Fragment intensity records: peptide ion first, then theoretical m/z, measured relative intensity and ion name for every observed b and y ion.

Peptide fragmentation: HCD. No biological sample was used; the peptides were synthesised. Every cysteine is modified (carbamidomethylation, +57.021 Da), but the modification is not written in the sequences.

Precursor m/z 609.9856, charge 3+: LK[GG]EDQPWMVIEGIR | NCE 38
175.12 25 y1
243.14 4 b3^2
288.20 4 y2
345.22 43 y3
356.23 12 b2
364.68 6 b5^2
413.21 4 b6^2
474.27 39 y4
485.27 6 b3
506.25 5 b7^2
587.35 70 y5
600.30 8 b4
686.42 94 y6
728.36 58 b5
817.46 100 y7
825.41 8 b6
1003.54 22 y8
1011.49 6 b7
1100.59 5 y9
1142.53 4 b8

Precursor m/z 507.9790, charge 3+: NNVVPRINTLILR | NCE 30
175.12 5 y1
229.09 17 b2
328.16 10 b3
401.29 4 y3
499.83 2 y8^2
514.37 2 y4
548.35 100 y9^2
597.89 75 y10^2
647.42 55 y11^2
704.44 8 y12^2
729.46 1 y6
842.55 2 y7

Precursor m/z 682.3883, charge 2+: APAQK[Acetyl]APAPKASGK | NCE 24
291.17 15 y3
362.20 8 y4
368.19 17 b4
538.30 43 b5
562.82 20 y11^2
587.35 25 y6
598.34 26 y12^2
609.34 65 b6
646.87 37 y13^2
755.44 100 y8
777.43 19 b8
826.48 63 y9
996.58 31 y10
1073.61 4 b11
1195.68 17 y12

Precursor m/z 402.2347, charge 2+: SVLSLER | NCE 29
175.12 12 y1
187.11 27 b2
300.19 1 b3
304.16 3 y2
309.18 1 y5^2
417.25 9 y3
504.28 48 y4
617.36 100 y5

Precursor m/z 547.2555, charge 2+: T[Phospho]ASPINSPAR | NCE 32
175.12 7 y1
253.06 14 b2
340.09 3 b3
343.21 12 y3
377.71 38 y7^2
421.23 7 y8^2
430.24 15 y4
544.28 49 y5
657.37 29 y6
754.42 100 y7
841.45 10 y8
912.49 3 y9

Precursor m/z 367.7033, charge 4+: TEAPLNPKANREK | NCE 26
147.11 1 y1
231.10 15 b2
281.50 2 y7^3
302.13 2 b3
309.17 2 y5^2
373.22 3 y6^2
389.56 100 y10^3
399.19 2 b4
413.24 15 y11^3
421.75 24 y7^2
478.77 19 y8^2
535.31 27 y9^2
546.30 2 y4
583.84 45 y10^2
617.34 7 y5
619.35 1 y11^2
745.43 1 y6
842.48 5 y7
956.53 1 y8

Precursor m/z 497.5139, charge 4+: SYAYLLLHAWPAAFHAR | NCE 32
175.12 8 y1
192.11 9 y3^2
246.16 9 y2
251.10 46 b2
257.14 1 y7^3
265.65 8 y4^2
301.16 5 y5^2
322.14 11 b3
336.68 3 y6^2
383.21 20 y3
385.21 48 y7^2
388.53 10 y10^3
426.23 4 y11^3
463.92 5 y12^3
478.25 4 y8^2
501.62 9 y13^3
513.77 3 y9^2
530.28 27 y4
555.97 9 y14^3
579.65 4 y15^3
582.30 39 y10^2
601.32 42 y5
638.84 15 y11^2
672.36 29 y6
695.38 23 y12^2
751.92 40 y13^2
769.41 100 y7
833.45 9 y14^2
955.49 33 y8
1026.53 32 y9
1163.59 5 y10
1218.63 1 b10

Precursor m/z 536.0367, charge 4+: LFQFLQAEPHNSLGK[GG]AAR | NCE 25
175.12 4 y1
246.16 5 y2
261.16 53 b2
280.17 5 y4^2
308.68 5 y5^2
317.19 11 y3
388.88 9 y10^3
389.22 49 b3
431.89 3 y11^3
455.57 7 y12^3
498.26 16 y13^3
534.29 11 y9^2
535.95 31 y14^3
559.33 3 y4
582.82 100 y10^2
584.98 31 y15^3
616.35 26 y5
627.66 51 y16^3
647.34 21 y11^2
649.37 9 b5
676.69 19 y17^3
682.86 96 y12^2
746.88 60 y13^2
777.43 8 b6
803.43 33 y14^2
816.47 4 y7
848.47 6 b7
876.96 30 y15^2
930.51 9 y8